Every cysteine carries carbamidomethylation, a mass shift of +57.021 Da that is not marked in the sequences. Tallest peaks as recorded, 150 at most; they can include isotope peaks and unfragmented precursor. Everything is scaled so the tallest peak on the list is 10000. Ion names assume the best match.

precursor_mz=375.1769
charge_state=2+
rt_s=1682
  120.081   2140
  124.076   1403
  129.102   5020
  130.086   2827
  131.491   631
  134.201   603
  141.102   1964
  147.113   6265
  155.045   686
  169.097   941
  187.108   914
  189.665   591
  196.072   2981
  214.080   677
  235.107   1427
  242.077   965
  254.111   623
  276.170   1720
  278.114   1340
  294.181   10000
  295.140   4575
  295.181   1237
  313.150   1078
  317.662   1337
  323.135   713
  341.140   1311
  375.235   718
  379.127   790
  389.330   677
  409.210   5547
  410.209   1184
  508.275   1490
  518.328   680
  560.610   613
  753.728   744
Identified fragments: y1 = 147.113, y2 = 294.181, y3 = 409.210, b4 = 341.140, y1-18 = 129.102, y1-17 = 130.086, y2-18 = 276.170, b4-18 = 323.135, a4 = 313.150, imm F = 120.081
Leading candidate: GADPDFK (moderate)
Neutral mass: 748.339 Da

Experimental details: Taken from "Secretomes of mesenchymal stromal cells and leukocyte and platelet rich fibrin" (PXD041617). The sample was taken from Homo sapiens. Sample conditions: material: L-PRF conditioned medium; extract: conditioned medium, 3 kDa ultrafiltration. Protease used: trypsin. Acquisition: HCD on LTQ Orbitrap Elite.